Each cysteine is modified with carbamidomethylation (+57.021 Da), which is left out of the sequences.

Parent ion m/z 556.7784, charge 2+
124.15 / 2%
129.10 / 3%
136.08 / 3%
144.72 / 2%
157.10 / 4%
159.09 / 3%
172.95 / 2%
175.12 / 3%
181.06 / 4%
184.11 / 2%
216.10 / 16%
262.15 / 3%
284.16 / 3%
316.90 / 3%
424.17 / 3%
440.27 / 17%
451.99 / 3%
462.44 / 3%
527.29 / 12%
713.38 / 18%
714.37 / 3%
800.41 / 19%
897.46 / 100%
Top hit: SQPSWSPPAR
Reliability: firm
Close rivals: none found
PTMs: none
Monoisotopic mass: 1111.5411 Da
Error: +1.1 ppm
Matched intensity: 74%
From protein: Cysteine--tRNA ligase, cytoplasmic (LOC113508287, A0A7E5X3M7)
Organism: Trichoplusia ni
Matched peaks: {"175.12": "y1", "440.27": "y4", "527.29": "y5", "800.41": "y7", "897.46": "y8", "216.10": "b2", "159.09": "W immonium"}

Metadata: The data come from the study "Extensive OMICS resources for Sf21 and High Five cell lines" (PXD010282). Organisms in this study: Spodoptera frugiperda and Trichoplusia ni. The proteins had been digested by trypsin. Where isotope peaks gave a fragment's charge, it was converted to its singly charged m/z.